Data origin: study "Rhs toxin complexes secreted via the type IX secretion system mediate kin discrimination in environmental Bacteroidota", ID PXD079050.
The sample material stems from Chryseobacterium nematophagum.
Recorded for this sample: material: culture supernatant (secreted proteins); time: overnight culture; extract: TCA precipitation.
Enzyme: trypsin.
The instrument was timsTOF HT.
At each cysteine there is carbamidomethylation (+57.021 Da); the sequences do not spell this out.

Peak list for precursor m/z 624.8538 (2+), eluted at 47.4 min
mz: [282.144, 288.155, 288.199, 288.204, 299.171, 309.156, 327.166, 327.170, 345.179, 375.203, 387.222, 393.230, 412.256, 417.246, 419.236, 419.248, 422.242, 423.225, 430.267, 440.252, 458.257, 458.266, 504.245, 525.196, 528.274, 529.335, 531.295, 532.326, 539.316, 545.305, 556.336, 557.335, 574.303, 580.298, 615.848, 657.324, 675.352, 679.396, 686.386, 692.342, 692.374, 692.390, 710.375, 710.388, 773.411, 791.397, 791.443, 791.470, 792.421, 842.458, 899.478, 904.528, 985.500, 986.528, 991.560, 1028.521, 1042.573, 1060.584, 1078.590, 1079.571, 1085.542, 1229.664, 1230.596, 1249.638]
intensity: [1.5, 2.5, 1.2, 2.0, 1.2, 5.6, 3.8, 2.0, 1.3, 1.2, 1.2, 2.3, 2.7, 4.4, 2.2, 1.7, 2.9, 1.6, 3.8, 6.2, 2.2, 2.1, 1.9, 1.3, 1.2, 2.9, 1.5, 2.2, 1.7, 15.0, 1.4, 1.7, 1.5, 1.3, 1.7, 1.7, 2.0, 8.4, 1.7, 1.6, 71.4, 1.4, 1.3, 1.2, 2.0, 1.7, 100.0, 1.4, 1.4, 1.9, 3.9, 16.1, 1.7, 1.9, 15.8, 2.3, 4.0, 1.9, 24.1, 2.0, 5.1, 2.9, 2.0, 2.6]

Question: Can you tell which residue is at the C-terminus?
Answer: R, arginine.

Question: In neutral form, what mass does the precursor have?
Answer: 1247.693 Da, where the mass equals 2 times (m/z − 1.00728).

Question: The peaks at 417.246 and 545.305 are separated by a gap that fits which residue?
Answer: That is a gap of 128.059, so it matches glutamine (Q) (residue mass 128.059).

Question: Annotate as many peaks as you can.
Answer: {"y2": 288.204, "y3": 417.246, "y4": 545.305, "y5": 692.374, "y6": 791.443, "y7": 904.528, "y8": 991.560, "y9": 1078.590, "b4": 345.179, "b6": 557.335, "y4-NH3": 528.274, "y5-NH3": 675.352, "y6-H2O 2+": 387.222, "y9-H2O": 1060.584, "b4-H2O": 327.166, "b5-H2O": 440.252, "b6-H2O": 539.316, "b7-H2O": 686.386, "a6": 529.335, "precursor-H2O 2+": 615.848, "internal-LSS": 288.155, "internal-VFQ": 375.203, "internal-VFQE": 504.245}

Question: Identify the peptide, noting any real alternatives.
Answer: GLSSIVFQEIR, near certain

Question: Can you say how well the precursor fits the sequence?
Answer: Theoretical m/z 624.8510; mass error +4.5 ppm.